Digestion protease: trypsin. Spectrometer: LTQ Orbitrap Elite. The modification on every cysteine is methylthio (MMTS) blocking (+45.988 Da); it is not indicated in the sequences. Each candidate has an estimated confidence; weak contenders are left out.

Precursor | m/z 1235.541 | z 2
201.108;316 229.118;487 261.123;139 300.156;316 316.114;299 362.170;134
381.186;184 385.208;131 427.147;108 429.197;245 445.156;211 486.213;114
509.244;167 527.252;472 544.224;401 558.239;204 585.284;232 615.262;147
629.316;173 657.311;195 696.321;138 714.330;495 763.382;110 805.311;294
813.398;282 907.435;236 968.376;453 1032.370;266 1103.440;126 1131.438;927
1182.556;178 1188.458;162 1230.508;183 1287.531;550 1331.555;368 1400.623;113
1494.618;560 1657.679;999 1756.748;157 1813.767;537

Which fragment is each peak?
y4 (527.252), y6 (763.382), y8 (907.435), y10 (1182.556), y11 (1331.555), y12 (1494.618), y13 (1657.679), y14 (1756.748), y15 (1813.767), b2 (229.118), b3 (300.156), b4 (429.197), b5 (544.224), b6 (657.311), b7 (714.330), b8 (813.398), y4-H2O (509.244), b7-H2O (696.321), a6 (629.316), int(PY) (261.123), int(AED) (316.114), int(PYT) (362.170), int(GSHV) (381.186), int(DLGV) (385.208), int(EAED) (445.156)

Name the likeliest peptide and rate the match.
  VEAEDLGVYYCFQGSHVPYTF | 0.99

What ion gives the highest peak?
Peak at m/z 1657.679, assigned y13: the last 13 residues (YYCFQGSHVPYTF), charge 1+.

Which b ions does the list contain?
b2, b3, b4, b5, b6, b7 and b8.

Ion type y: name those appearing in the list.
y4, y6, y8, y10, y11, y12, y13, y14 and y15.

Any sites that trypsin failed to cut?
None present.